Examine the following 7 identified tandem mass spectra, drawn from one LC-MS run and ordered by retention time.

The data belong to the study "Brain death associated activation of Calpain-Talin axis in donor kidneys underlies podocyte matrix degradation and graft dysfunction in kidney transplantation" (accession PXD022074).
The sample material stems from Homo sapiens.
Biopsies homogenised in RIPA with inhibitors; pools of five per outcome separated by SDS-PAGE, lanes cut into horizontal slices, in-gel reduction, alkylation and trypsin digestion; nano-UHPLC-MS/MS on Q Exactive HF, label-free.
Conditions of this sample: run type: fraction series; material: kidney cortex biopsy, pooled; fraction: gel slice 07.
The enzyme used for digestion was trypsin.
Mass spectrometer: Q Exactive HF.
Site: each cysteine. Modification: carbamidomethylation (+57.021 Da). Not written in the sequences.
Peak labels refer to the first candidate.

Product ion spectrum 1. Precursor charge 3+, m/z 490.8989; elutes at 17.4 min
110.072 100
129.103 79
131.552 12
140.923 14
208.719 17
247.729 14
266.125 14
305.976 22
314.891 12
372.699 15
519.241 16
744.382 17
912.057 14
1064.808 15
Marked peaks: y4 = 519.24, y6 +PK = 744.38, y6 2+ = 372.70, b2 +HQ = 266.13, y1-H2O = 129.10, Imm-H = 110.07
Best match: HQDTASSPKDQEK
Match confidence: 90%
Not ruled out: none
Error: +0.2 ppm
Protein's organism: Homo sapiens

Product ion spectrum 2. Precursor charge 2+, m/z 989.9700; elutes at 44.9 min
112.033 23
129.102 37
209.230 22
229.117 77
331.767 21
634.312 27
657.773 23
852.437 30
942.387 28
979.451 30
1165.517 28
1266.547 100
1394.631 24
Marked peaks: y6 = 634.31, y9 +TDE = 979.45, y10 +W = 1165.52, y11 +T = 1266.55, y12 +Q = 1394.63, b2 +DL = 229.12
Best match: DLIDKQTWTDEGSVSER
Match confidence: 90%
Not ruled out: none
Error: -1.3 ppm
Protein's organism: Homo sapiens

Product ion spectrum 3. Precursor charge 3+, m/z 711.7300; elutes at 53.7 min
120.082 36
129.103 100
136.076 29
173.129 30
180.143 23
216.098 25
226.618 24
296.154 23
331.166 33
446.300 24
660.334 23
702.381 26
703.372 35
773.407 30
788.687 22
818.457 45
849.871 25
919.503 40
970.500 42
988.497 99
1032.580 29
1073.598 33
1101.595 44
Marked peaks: y4 = 446.30, y8 = 818.46, y9 +T = 919.50, y10 +L = 1032.58, b7 = 773.41, b9 +QS = 988.50, b10 +I = 1101.60, y1-H2O = 129.10, b9-H2O = 970.50, int(QS) = 216.10
Best match: STTLRVDQSILTGESVSVIK
Match confidence: 90%
Not ruled out: none
Error: -0.3 ppm

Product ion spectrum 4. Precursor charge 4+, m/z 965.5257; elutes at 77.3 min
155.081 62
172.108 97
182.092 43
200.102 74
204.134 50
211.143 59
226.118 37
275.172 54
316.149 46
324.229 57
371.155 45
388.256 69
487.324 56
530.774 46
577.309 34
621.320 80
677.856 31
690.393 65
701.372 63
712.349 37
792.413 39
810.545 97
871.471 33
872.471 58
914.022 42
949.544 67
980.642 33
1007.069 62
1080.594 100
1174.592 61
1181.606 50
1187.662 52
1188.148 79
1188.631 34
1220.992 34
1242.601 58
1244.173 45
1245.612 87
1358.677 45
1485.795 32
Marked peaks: y2 +GK = 204.13, y3 +A = 275.17, y4 +L = 388.26, y5 +V = 487.32, y8 +PLI = 810.55, y10 +GL = 980.64, y17 2+ = 914.02, y18 2+ +A = 949.54, y19 2+ +D = 1007.07, y20 2+ +F = 1080.59, y23 2+ +LDV = 1244.17, b2 +QA = 200.10, b14 = 1485.80, b2-H2O = 182.09, b8-H2O = 871.47, b8-NH3 = 872.47, b12-NH3 = 1242.60, b12-H2O 2+ = 621.32, b13-H2O 2+ = 677.86, b15-NH3 2+ = 792.41, a2 = 172.11, int(LP) = 211.14, int(PQ) = 226.12, int(LPL) = 324.23, int(PSGE) = 371.16, int(PQTIH) = 577.31, int(PQTIHL) = 690.39
Best match: QAPQTIHLPSGEILDVFDAAERYQQAGLPLIVLAGK
Match confidence: 90%
Not ruled out: none
Error: +1.5 ppm
Protein's organism: Homo sapiens

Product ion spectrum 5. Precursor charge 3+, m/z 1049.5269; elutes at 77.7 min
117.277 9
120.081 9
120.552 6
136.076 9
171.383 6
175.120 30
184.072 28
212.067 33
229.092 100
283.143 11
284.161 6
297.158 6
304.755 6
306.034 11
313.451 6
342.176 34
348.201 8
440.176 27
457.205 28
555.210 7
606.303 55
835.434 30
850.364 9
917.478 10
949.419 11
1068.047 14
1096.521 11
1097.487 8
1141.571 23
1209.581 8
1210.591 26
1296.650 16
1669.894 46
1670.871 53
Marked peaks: y1 +R = 175.12, y5 = 606.30, y7 +ED = 850.36, y9 +FV = 1096.52, y10 +L = 1209.58, y14 = 1669.89, y14 2+ = 835.43, b2 +NN = 229.09, b3 +I = 342.18, b4 +D = 457.21, b2-NH3 = 212.07, b4-NH3 = 440.18, b11-H2O = 1296.65, int(PLH) = 348.20, Imm-F = 120.08, Imm-Y = 136.08
Best match: NNIDVFYFSTLYPLHILFVEDGKMDR
Match confidence: 90%
Not ruled out: none
Error: +0.2 ppm
Protein's organism: Homo sapiens

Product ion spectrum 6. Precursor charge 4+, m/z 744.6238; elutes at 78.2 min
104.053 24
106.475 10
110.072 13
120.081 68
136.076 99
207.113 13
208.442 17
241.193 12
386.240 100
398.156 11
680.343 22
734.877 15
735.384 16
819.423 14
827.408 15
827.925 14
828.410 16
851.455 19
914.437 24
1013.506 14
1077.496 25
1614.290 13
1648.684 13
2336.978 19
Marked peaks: y4 = 386.24, y6 +FM[Oxidation] = 680.34, y7 +F = 827.41, y8 +S = 914.44, y9 +Y = 1077.50, b7 = 851.46, b13 2+ = 734.88, b15 2+ +VS = 827.93, y9-CH4SO = 1013.51, b15-NH3 2+ = 819.42, Imm-M = 104.05, Imm-H = 110.07, Imm-F = 120.08, Imm-Y = 136.08, b13 2+ 13C = 735.38
Best match: TEHKLEITMLSQGVSMLYSFFM[Oxidation]PAAK
Match confidence: 90%
Not ruled out: none
Error: +0.6 ppm
Protein's organism: Homo sapiens

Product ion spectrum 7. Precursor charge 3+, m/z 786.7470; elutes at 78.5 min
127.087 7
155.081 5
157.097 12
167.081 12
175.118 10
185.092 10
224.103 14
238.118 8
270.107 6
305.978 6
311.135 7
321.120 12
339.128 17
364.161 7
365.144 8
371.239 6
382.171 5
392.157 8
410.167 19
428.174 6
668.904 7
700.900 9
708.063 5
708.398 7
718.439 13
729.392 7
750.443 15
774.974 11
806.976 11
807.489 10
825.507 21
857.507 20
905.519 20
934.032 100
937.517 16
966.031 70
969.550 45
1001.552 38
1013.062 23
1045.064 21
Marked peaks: y1 +R = 175.12, y3 +PV = 371.24, y13 2+ = 700.90, y14 2+ +V = 750.44, y15 2+ +I = 806.98, y16 2+ +T = 857.51, y17 2+ +C = 937.52, y18 2+ +G = 966.03, y19 2+ +A = 1001.55, y20 2+ +S = 1045.06, y21 3+ +P = 729.39, b3 +DGP = 270.11, b5 +SA = 428.17, y13-CH4SO 2+ = 668.90, y14-CH4SO 2+ = 718.44, y16-CH4SO 2+ = 825.51, y17-CH4SO 2+ = 905.52, y18-CH4SO 2+ = 934.03, y19-CH4SO 2+ = 969.55, y20-CH4SO 2+ = 1013.06, b4-H2O = 339.13, b5-H2O = 410.17, int(GP-CO) = 127.09, int(GP) = 155.08, int(PS-CO) = 157.10, int(PS-H2O) = 167.08, int(PS) = 185.09
Best match: DGPSAGCTIVTALLSLAM[Oxidation]GRPVR
Match confidence: 90%
Not ruled out: none
Error: -0.2 ppm
Protein's organism: Homo sapiens